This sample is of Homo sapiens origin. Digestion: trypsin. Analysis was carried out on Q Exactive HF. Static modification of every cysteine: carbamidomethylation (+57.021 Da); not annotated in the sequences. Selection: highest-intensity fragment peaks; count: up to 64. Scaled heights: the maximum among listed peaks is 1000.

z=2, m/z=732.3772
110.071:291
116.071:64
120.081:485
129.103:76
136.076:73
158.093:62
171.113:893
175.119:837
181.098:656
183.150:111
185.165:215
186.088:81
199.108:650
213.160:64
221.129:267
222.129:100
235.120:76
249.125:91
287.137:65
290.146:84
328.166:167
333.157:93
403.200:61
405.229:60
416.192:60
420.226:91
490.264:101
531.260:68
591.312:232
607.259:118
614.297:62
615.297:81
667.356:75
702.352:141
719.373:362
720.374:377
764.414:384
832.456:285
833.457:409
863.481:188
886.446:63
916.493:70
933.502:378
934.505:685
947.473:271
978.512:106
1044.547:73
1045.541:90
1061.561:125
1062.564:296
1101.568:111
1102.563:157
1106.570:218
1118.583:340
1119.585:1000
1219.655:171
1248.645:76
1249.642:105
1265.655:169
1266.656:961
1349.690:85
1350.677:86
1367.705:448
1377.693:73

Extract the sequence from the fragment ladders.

Since the precursor at m/z 732.3772 has charge 2+, its neutral mass is 1462.740 Da.

y fragments, read from the C-terminus, starting with one water and one proton (19.018):
y1 175.119: +156.101 = R
y2 290.146: +115.027 = D
y4 490.264: +200.118 = a gap that fits L/I + S, or T + V (order open)
y5 591.312: +101.048 = T
y6 719.373: +128.061 = Q
y7 832.456: +113.083 = L/I
y8 933.502: +101.046 = T
y9 1061.561: +128.059 = Q
y10 1118.583: +57.022 = G
y11 1265.655: +147.072 = F
The gap from the last y ion to the whole peptide (MH+) is 198.09, which corresponds to a gap that fits P + T (order open)

From the N-terminus, the b series, with one proton (1.007) as its origin:
b2 199.108: +198.101 = a gap that fits P + T (order open)
b4 403.200: +204.092 = a gap that fits F + G (order open)
b5 531.260: +128.060 = Q

That gives <gap 198.101>FGQTLQT<gap 200.118>DR; these steps do not settle the rest. L stands for leucine or isoleucine, which have the same mass.

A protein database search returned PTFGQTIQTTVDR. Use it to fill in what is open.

Gap 198.101 -> PT (198.100)
Gap 200.118 -> TV (200.116)
Its calculated mass is 1462.742 Da, and the precursor gives 1462.740.

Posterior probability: 0.99
Ion assignments:
m/z 171.113: a2
m/z 175.119: y1
m/z 181.098: b2-H2O
m/z 199.108: b2
m/z 120.081: Imm-F
m/z 933.502: y8
m/z 719.373: y6
m/z 1118.583: y10
m/z 832.456: y7
m/z 221.129: int(TF-CO)
m/z 591.312: y5
m/z 1265.655: y11
m/z 328.166: b3-H2O
m/z 1061.561: y9
m/z 490.264: y4
m/z 333.157: int(FGQ)
m/z 249.125: int(TF)
m/z 290.146: y2
m/z 186.088: int(GQ)
m/z 531.260: b5
m/z 287.137: int(GQT)
m/z 614.297: b6-H2O
m/z 158.093: y1-NH3
m/z 403.200: b4